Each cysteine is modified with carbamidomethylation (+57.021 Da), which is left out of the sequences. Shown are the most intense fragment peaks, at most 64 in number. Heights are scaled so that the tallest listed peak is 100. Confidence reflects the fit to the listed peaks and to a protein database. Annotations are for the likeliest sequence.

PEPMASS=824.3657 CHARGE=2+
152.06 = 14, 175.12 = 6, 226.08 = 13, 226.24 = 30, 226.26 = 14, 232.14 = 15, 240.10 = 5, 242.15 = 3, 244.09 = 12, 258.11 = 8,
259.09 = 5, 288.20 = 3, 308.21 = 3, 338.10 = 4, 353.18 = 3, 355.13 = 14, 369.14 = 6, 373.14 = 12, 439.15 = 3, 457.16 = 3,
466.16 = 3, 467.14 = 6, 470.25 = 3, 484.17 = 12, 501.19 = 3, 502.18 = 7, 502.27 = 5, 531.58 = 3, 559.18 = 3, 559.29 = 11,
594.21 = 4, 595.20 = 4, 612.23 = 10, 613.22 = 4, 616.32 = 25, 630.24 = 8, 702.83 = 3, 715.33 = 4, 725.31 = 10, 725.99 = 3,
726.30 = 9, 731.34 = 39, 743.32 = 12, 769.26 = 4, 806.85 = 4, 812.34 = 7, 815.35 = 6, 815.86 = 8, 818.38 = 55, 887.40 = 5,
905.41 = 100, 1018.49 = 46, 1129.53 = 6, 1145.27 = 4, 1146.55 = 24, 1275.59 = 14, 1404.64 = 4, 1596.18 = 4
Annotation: 175.12 = y(1)+ +R, 232.14 = y(2)+ +G, 502.27 = y(6)+, 559.29 = y(7)+ +G, 616.32 = y(8)+ +G, 731.34 = y(9)+ +N[+0.9840], 818.38 = y(10)+ +S, 905.41 = y(11)+ +S, 1018.49 = y(12)+ +L, 1146.55 = y(13)+ +Q, 1275.59 = y(14)+ +E, 1404.64 = y(15)+ +E, 702.83 = y(15)++, 244.09 = b(2)+ +EN, 373.14 = b(3)+ +E, 502.18 = b(4)+ +E, 630.24 = b(5)+ +Q, 743.32 = b(6)+ +L, 887.40 = y(11)-H2O+, 1129.53 = y(13)-NH3+, 226.08 = b(2)-H2O+, 355.13 = b(3)-H2O+, 484.17 = b(4)-H2O+, 612.23 = b(5)-H2O+, 613.22 = b(5)-NH3+, 725.31 = b(6)-H2O+, 812.34 = b(7)-H2O+, 815.35 = prec-H2O++, 815.86 = prec-NH3++, 240.10 = internal EQ-H2O, 242.15 = internal QL, 258.11 = internal EQ, 259.09 = internal EE, 501.19 = internal NEEQ
Shortlist: {"ENEEQLSSN[+0.9840]GGGGGVGR": 0.99}
Matched intensity: 79%; Backbone bonds with an ion: 12 of 16; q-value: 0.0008; Observed mass: 1646.717 Da; Stretches of unproven order: E1-N2, G12-V15

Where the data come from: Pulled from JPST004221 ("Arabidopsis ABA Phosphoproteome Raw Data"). Species sampled: Arabidopsis thaliana. Phosphopeptides enriched by HAMMOC (hydroxy acid-modified metal oxide chromatography); label-free quantification by data-dependent acquisition on a Q Exactive. The sample: strain: Col-0; genotype: wild type; material: root; treatment: abscisic acid (ABA); dose: 50 µM; time: 0 min; extract: phosphopeptide enrichment (HAMMOC). The protease used was trypsin. These are HCD spectra acquired on Q Exactive.